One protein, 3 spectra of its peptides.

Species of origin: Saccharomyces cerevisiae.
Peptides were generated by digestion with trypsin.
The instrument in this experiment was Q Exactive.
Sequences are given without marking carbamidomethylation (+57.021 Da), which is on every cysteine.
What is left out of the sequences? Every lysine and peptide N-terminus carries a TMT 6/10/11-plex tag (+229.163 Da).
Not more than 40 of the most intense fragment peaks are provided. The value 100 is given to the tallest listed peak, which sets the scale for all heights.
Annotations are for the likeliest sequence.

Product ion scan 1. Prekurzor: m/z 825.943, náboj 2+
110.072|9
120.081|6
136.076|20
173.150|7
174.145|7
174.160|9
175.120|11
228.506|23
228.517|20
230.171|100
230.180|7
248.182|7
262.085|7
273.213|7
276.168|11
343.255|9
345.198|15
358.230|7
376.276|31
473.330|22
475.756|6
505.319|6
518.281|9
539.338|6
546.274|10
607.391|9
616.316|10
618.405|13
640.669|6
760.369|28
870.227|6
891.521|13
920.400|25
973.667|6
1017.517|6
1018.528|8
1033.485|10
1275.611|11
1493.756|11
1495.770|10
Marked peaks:
376.276: y1
505.319: y2
618.405: y3
891.521: y5
345.198: b1
546.274: b3
760.369: b5
920.400: b6
1033.485: b7
1275.611: b9
518.281: a3
230.171: cleaved tag
Best candidate: DSNVDCIIEK 0.99

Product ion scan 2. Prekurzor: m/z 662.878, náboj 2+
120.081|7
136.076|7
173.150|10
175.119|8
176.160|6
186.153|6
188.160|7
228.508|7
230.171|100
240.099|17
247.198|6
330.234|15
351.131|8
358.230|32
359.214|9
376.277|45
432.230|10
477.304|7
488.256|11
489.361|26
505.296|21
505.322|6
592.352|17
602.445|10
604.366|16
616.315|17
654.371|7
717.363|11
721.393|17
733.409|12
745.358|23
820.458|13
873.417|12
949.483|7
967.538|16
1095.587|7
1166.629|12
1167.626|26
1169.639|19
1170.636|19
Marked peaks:
376.277: y1
505.322: y2
592.352: y3
721.393: y4
820.458: y5
967.538: y6
358.230: b1
505.296: b2
604.366: b3
733.409: b4
949.483: b6
330.234: a1
477.304: a2
654.371: prec-NH3^2
120.081: imm(F)
230.171: cleaved tag
Best candidate: QFVESEK 0.99

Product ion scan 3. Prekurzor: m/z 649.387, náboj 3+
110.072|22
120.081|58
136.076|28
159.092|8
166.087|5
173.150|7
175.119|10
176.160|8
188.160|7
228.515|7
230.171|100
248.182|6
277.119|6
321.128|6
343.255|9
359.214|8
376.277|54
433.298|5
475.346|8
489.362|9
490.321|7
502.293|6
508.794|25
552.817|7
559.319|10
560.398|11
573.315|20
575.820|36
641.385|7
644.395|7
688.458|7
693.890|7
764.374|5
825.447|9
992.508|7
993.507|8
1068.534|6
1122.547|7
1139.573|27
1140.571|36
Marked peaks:
376.277: y1
489.362: y2
560.398: y3
688.458: y4
359.214: b1
508.794: b5^2
573.315: b6^2
693.890: b8^2
230.171: cleaved tag
Best candidate: EKANDEIQAIK 0.99

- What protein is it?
  C-1-tetrahydrofolate synthase, mitochondrial (MIS1, P09440).

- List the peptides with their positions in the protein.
  EKANDEIQAIK (49-59), DSNVDCIIEK (93-102), QFVESEK (323-329).

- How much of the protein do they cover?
  The sequence coverage is 28 of 975 residues, equal to 3%.